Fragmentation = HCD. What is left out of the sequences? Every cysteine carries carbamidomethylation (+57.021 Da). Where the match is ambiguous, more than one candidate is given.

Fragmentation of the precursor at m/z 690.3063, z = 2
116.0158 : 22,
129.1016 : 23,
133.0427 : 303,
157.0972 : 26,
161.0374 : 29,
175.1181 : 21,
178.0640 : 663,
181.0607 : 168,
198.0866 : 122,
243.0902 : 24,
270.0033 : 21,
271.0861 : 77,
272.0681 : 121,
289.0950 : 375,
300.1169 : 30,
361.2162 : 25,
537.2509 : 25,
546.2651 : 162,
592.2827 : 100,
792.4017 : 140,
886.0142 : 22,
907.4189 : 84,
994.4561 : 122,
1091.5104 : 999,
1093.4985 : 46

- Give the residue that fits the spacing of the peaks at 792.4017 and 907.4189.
  The interval measures 115.0172 and matches aspartate (D), residue mass 115.0269.

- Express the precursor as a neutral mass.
  Result 1378.598 Da; calc: (m/z − 1.00728) × 2.

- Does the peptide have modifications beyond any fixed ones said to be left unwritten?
  No, nothing to report.

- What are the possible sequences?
  CQPSDTVCASVR (0.99)

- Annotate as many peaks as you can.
  175.1181 [y1] | 361.2162 [y3] | 592.2827 [y5] | 792.4017 [y7] | 907.4189 [y8] | 994.4561 [y9] | 1091.5104 [y10] | 546.2651 [y10++] | 289.0950 [b2] | 537.2509 [y10-H2O++] | 271.0861 [b2-H2O] | 272.0681 [b2-NH3] | 133.0427 [a1] | 300.1169 [int. PSD]

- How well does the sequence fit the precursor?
  Error in ppm: +0.8 (calculated m/z 690.3057).